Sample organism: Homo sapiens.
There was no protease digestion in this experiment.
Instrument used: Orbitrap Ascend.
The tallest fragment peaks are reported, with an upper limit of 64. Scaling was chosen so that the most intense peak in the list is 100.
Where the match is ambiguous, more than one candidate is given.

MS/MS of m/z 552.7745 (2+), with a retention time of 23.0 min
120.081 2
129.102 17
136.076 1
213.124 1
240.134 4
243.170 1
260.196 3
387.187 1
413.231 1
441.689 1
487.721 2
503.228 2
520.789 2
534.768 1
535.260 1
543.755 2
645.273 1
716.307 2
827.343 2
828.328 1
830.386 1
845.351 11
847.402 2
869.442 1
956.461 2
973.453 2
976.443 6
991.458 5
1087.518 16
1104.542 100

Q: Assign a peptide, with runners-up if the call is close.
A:
1. KEEEEAEKL | confident, 99%

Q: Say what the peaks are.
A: 240.134: b2-H2O; 243.170: y2-NH3; 260.196: y2; 387.187: b3; 645.273: b5; 716.307: b6; 827.343: b7-H2O; 828.328: b7-NH3; 830.386: y7-NH3; 845.351: b7; 847.402: y7; 973.453: b8; 976.443: y8; 1104.542: precursor

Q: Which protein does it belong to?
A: E3 ubiquitin-protein ligase TRIM34 (TRIM34, Q9BYJ4), residues 153 to 161.

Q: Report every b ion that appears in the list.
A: b3, b5, b6, b7 and b8.